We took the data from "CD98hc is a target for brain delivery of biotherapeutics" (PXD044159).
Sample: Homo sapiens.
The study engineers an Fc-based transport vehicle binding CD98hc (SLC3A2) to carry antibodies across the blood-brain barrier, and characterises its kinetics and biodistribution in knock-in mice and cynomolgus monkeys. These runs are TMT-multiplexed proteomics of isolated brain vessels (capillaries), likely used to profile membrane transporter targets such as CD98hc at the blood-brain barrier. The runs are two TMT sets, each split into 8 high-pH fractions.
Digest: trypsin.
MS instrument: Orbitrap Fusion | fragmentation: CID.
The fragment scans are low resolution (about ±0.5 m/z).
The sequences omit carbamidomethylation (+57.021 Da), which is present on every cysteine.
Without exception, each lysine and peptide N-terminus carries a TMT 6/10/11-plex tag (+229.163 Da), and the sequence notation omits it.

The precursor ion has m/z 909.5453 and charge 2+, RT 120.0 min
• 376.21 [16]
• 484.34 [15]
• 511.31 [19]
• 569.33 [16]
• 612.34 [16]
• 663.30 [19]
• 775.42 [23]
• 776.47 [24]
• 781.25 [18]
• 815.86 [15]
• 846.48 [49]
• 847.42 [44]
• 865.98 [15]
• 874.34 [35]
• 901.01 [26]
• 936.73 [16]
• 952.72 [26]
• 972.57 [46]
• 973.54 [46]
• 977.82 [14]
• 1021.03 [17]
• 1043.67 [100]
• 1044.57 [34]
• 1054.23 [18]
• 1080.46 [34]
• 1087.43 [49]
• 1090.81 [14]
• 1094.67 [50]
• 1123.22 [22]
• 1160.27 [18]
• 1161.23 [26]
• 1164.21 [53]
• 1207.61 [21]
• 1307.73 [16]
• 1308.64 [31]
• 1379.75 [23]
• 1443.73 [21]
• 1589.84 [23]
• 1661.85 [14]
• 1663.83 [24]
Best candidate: PLATYAPVISAEK (high, 99%)
PTMs: only the fixed ones; Monoisotopic mass: 1817.0704 Da; Share of listed intensity explained: 33%; Bonds covered: 7 of 12; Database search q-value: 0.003; Specificity: one end was not made by the enzyme
What each peak is: y1+ (376.21), y4+ (663.30), y5+ (776.47), y7+ (972.57), y8+ (1043.67), y10+ (1307.73), b3+ (511.31), b4+ (612.34), b5+ (775.42), b6+ (846.48), y8+ isotope (1044.57)